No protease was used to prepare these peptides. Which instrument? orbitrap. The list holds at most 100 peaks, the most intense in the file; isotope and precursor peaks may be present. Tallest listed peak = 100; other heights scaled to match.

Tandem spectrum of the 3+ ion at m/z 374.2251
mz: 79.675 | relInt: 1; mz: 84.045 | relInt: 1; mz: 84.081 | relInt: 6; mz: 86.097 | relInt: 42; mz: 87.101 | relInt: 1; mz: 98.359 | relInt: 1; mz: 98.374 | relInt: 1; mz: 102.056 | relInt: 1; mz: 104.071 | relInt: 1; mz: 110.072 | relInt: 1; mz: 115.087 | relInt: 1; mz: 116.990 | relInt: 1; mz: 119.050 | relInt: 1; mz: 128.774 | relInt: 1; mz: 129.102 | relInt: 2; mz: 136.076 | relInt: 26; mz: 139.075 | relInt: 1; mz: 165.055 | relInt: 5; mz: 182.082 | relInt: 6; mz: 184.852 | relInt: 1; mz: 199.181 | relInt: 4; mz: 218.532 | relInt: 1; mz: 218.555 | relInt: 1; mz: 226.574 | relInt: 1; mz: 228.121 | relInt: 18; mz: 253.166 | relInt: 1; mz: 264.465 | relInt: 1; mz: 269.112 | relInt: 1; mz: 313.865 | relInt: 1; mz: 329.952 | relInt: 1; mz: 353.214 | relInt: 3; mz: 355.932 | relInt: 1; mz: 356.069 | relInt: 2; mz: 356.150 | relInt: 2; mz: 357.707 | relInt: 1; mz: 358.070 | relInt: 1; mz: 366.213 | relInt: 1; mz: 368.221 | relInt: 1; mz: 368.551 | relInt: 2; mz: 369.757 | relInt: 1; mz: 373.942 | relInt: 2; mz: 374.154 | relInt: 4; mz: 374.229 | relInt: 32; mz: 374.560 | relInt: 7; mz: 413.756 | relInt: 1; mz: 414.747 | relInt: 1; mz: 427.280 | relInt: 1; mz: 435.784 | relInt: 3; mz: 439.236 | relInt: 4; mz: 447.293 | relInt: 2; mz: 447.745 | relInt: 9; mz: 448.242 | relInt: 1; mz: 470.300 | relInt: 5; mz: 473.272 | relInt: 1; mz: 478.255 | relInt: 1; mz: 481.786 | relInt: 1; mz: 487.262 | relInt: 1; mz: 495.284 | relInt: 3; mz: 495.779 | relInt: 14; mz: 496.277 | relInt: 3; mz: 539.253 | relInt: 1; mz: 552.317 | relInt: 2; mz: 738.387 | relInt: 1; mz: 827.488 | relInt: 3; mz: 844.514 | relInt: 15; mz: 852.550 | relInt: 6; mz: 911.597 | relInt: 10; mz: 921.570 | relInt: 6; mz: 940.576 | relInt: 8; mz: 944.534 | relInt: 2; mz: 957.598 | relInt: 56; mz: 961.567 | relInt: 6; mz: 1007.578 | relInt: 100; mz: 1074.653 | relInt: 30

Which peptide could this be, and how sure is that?
LLRAKRNSY (99%)

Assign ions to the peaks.
y1+: 182.082
y2+: 269.112
y4+: 539.253
y6+: 738.387
y7++: 447.745
y8+: 1007.578
b6++: 369.757
b7+: 852.550
b8++: 470.300
y7-NH3++: 439.236
y8-H2O++: 495.284
y8-NH3++: 495.779
b8-H2O+: 921.570
a2+: 199.181
p-H2O+++: 368.221
p-NH3+++: 368.551
imm K-NH3: 84.081
imm L/I: 86.097
imm Y: 136.076
imm L/I M+1: 87.101
y7++ M+1: 448.242
y8-NH3++ M+1: 496.277

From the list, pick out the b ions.
b6, b7 and b8.

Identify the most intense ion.
The annotation at m/z 1007.578 is y8+, which stands for the last 8 residues (LRAKRNSY), charge 1+.